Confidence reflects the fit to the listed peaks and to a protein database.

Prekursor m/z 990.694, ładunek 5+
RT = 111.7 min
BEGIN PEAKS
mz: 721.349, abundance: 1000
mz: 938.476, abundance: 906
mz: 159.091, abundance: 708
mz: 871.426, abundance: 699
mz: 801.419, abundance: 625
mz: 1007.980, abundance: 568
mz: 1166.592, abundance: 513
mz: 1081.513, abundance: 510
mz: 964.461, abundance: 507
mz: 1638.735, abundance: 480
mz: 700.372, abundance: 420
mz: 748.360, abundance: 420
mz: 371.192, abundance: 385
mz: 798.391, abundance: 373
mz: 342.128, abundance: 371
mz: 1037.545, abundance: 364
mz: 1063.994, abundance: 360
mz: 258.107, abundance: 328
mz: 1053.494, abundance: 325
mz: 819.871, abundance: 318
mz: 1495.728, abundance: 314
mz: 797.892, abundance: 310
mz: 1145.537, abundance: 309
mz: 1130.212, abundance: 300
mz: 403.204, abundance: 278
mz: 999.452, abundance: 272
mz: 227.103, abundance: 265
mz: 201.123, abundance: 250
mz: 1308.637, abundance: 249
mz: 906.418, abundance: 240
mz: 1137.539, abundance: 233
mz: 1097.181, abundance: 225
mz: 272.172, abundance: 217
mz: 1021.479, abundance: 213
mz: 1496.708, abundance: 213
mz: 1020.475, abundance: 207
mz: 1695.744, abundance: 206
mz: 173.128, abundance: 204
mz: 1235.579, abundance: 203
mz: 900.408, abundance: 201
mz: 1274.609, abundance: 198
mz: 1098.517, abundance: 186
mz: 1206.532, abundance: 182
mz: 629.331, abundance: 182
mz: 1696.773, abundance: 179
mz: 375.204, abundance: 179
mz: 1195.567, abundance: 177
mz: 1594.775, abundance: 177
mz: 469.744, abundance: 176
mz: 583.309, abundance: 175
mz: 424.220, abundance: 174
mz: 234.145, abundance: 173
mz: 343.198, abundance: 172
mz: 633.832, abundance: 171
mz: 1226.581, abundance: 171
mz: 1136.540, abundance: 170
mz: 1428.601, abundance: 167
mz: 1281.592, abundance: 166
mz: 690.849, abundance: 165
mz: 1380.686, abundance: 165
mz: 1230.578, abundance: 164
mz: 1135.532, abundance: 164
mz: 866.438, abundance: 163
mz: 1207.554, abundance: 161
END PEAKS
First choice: unassigned
Observed mass: 4948.434 Da

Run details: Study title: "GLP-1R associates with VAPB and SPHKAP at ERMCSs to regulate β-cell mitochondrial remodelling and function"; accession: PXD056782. Sample species: Rattus norvegicus. Experimental condition: material: beta cell line (insulinoma cells); extract: anti-FLAG co-immunoprecipitate, on-bead tryptic digest. Cleavage enzyme: trypsin. Measured on Q Exactive (HCD).